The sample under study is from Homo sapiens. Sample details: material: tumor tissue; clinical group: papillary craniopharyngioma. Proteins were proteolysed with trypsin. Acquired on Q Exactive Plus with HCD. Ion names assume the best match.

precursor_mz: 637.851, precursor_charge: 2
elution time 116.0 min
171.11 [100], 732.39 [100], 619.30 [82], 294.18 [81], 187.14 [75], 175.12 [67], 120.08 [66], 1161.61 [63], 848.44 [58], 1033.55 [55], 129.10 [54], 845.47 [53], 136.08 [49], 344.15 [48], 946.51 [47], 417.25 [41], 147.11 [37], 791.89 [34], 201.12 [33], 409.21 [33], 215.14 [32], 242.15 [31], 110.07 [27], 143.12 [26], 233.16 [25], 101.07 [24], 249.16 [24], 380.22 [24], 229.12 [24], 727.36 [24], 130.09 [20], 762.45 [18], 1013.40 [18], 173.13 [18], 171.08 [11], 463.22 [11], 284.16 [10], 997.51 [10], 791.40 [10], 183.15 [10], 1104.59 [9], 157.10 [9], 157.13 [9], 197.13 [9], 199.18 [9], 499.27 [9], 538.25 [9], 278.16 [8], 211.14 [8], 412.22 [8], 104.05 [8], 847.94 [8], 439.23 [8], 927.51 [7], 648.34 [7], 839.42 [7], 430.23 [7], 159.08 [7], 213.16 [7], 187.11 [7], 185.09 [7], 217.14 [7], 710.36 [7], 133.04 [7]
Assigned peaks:
175.12	y1 +R
417.25	y3 +IE
619.30	y5 +SD
732.39	y6 +L
845.47	y7 +L
946.51	y8 +T
1033.55	y9 +S
1104.59	y10 +A
1161.61	y11 +G
171.11	b2 +IG
242.15	b3 +A
430.23	b5 +ST
412.22	b5-H2O
143.12	a2
ID: IGASTLLSDIER (confident)
Cleavages seen: 9 of 11; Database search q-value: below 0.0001; Protein match: Deoxyribose-phosphate aldolase (DERA, Q9Y315); Location: 288-299; Species: Homo sapiens; Measured neutral mass: 1273.687 Da; Order not shown by the fragments: S8-D9, I10-E11